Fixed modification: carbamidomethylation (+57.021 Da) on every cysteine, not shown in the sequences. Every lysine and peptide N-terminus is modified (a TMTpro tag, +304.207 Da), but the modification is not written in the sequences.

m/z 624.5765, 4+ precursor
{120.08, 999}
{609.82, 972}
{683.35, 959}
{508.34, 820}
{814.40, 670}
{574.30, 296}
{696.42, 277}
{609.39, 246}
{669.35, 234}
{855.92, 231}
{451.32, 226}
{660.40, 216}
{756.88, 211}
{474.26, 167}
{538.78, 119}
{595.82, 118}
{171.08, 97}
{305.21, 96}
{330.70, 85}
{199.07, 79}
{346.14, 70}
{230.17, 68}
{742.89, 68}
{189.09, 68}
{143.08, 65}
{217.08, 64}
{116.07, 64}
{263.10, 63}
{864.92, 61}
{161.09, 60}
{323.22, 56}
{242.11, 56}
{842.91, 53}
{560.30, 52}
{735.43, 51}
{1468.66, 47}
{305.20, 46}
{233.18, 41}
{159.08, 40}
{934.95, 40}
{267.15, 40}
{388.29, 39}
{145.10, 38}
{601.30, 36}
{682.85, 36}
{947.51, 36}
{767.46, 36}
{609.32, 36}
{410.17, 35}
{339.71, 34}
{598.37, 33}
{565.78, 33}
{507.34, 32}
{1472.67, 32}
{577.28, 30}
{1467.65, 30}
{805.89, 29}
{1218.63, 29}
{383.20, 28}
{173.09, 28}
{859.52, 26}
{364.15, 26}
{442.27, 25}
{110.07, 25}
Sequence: HRHPDEAAFFDTASTGK
Estimated probability: 99%
Mods: only the fixed ones | Monoisotopic mass: 2494.2850 Da | Matched intensity: 84% | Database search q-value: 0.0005 | Protein: Fibrinogen alpha chain (FGA, P02671) | Species: Homo sapiens | Precursor neutral mass: 2494.277 Da
Peak labels:
{120.08, 999} = immonium F
{609.82, 972} = b8 2+
{683.35, 959} = b9 2+
{508.34, 820} = y2
{814.40, 670} = b11 2+
{574.30, 296} = b7 2+
{696.42, 277} = y4
{609.39, 246} = y3
{669.35, 234} = ?
{855.92, 231} = b12-H2O 2+
{451.32, 226} = y1
{660.40, 216} = ?
{756.88, 211} = b10 2+
{474.26, 167} = b5 2+
{538.78, 119} = b6 2+
{595.82, 118} = ?
{171.08, 97} = internal ST-H2O
{305.21, 96} = tag ion
{330.70, 85} = ?
{199.07, 79} = internal DT-H2O
{346.14, 70} = internal FDT-H2O
{230.17, 68} = ?
{742.89, 68} = ?
{189.09, 68} = internal ST
{143.08, 65} = internal AA
{217.08, 64} = internal DT
{116.07, 64} = ?
{263.10, 63} = internal FD
{864.92, 61} = b12 2+
{161.09, 60} = internal ST-CO
{323.22, 56} = ?
{242.11, 56} = ?
{842.91, 53} = ?
{560.30, 52} = ?
{735.43, 51} = b3
{1468.66, 47} = ?
{305.20, 46} = y3 2+
{233.18, 41} = ?
{159.08, 40} = internal AS
{934.95, 40} = b14-H2O 2+
{267.15, 40} = ?
{388.29, 39} = ?
{145.10, 38} = internal TA-CO
{601.30, 36} = b8-NH3 2+
{682.85, 36} = ?
{947.51, 36} = b5
{767.46, 36} = y5
{609.32, 36} = ?
{410.17, 35} = internal FFD
{339.71, 34} = y4-H2O 2+
{598.37, 33} = b2
{565.78, 33} = b7-NH3 2+
{507.34, 32} = ?
{1472.67, 32} = ?
{577.28, 30} = ?
{1467.65, 30} = ?
{805.89, 29} = b11-NH3 2+
{1218.63, 29} = b8
{383.20, 28} = b7 3+
{173.09, 28} = internal TA
{859.52, 26} = ?
{364.15, 26} = internal FDT
{442.27, 25} = b1
{110.07, 25} = immonium H

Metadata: The analysed material came from Homo sapiens. Peptides were generated by digestion with trypsin. Fragment spectra were generated by HCD and measured on Orbitrap Exploris 480.